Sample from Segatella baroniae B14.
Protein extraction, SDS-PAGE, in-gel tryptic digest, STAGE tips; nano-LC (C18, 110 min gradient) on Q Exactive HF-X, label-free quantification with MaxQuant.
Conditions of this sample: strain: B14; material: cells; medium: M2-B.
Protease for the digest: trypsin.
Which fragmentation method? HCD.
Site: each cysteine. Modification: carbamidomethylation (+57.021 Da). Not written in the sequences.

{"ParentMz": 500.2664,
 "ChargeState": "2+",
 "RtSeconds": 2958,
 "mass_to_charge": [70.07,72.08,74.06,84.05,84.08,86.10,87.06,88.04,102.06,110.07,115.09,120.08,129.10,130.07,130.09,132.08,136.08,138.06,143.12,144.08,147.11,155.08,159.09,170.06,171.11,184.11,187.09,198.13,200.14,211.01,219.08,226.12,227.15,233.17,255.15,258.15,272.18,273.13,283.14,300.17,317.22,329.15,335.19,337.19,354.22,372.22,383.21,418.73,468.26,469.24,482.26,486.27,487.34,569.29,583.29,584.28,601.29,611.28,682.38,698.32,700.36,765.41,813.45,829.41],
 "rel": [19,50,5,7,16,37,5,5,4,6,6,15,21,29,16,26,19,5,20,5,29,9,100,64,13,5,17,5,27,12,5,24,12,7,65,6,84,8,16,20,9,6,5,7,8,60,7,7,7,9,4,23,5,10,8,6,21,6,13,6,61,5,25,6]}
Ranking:
1. WLVDNPQK (99%)
Modifications: none; Molecular formula: C46H70N12O13; Calculated mass: 998.5185 Da; Error: -0.3 ppm; Explained intensity: 56%; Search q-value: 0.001; From protein: Alpha-L-fucosidase 2 (PBR_0490, D8DSZ6); Location: 507-514
Labelled peaks:
imm(P) 70.07
imm(V) 72.08
imm(Q-NH3) 84.05
imm(K-NH3) 84.08
imm(L/I) 86.10
imm(N) 87.06
imm(D) 88.04
y1-H2O 129.10
y1-NH3 130.09
y1 147.11
imm(W) 159.09
PQ internal 226.12
y2-NH3 258.15
a2 272.18
b2 300.17
VDN internal 329.15
y3-H2O 354.22
y3 372.22
y4-NH3 469.24
y4 486.27
y5 601.29
b5-NH3 611.28
y6 700.36
y7 813.45